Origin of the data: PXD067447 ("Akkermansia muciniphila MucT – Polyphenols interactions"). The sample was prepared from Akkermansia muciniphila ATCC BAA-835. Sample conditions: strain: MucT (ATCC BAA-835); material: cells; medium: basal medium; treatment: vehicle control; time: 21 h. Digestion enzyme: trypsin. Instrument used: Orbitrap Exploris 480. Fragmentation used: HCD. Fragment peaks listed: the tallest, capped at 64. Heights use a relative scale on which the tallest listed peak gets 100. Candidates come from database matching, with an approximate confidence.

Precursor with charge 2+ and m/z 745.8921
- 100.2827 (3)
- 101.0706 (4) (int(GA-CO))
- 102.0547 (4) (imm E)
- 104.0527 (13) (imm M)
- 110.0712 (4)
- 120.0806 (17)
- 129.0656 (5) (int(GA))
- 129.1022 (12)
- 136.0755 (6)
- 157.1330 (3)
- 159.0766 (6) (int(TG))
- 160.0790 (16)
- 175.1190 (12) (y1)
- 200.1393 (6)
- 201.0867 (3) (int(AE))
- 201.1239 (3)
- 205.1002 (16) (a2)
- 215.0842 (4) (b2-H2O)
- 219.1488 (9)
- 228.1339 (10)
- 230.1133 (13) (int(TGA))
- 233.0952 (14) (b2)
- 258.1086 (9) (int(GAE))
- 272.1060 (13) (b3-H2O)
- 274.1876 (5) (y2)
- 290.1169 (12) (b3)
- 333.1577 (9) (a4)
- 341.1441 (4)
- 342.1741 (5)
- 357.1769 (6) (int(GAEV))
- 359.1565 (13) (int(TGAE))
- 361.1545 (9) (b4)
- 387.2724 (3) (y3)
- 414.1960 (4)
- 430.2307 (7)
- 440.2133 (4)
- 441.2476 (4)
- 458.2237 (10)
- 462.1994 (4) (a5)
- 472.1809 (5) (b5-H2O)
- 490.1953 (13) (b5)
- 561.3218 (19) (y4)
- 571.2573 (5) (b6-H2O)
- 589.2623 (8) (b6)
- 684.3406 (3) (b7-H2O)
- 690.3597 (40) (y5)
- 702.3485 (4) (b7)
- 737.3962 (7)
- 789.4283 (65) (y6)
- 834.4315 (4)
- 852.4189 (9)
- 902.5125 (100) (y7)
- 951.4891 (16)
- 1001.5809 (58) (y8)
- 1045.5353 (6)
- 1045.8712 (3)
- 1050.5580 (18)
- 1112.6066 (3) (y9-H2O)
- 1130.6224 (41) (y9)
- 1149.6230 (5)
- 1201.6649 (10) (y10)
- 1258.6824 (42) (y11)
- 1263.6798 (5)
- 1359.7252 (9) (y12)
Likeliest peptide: MTGAEVLVEC[Propionamide]LVR (confidence 0.90)
Monoisotopic mass: 1489.7633 Da; Precursor error: +4.3 ppm; Intensity explained: 75%; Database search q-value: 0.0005; Order not fixed by the main ion series: none